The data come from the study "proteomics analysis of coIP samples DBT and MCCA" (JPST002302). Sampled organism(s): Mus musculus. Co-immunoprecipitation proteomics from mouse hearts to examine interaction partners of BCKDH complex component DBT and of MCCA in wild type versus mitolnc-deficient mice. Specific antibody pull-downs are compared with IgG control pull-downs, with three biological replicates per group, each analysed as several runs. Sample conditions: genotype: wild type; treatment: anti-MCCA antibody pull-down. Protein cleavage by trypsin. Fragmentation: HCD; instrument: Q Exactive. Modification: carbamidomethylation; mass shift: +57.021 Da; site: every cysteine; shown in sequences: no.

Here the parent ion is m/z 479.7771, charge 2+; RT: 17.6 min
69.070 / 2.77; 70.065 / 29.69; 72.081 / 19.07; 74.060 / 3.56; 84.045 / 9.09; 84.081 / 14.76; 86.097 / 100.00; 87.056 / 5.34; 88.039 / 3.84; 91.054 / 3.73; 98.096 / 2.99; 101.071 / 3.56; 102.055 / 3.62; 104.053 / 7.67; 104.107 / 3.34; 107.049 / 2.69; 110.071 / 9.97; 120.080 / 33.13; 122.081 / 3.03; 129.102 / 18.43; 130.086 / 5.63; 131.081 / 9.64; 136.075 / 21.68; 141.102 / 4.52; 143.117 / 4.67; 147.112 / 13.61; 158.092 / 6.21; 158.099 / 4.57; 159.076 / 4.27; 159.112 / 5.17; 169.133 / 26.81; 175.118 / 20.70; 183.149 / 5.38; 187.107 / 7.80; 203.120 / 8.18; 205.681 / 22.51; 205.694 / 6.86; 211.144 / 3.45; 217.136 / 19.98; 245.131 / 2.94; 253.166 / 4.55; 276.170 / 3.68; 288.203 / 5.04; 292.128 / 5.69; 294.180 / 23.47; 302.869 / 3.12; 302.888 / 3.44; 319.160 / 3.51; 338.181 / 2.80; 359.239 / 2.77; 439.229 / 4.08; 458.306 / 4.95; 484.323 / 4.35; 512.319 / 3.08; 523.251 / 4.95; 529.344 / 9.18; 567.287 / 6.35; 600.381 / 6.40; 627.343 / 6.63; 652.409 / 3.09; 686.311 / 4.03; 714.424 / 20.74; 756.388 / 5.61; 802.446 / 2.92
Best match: LMNAAVALR
Chance of being right: 99%
Other possibilities: none in contention
Chemical formula: C41H75N13O11S | Calculated monoisotopic mass: 957.5430 Da | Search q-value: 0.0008 | Precursor neutral mass: 957.540 Da | Stretches of unproven order: L1-M2
Ion assignments: immonium L/I = 86.10, y7 = 714.42, y1 = 175.12, a2 = 217.14, immonium V = 72.08, y5 = 529.34, immonium M = 104.05, y6 = 600.38, y1-NH3 = 158.09, immonium N = 87.06, y2 = 288.20, y4 = 458.31, y5-NH3 = 512.32, b2 = 245.13, y3 = 359.24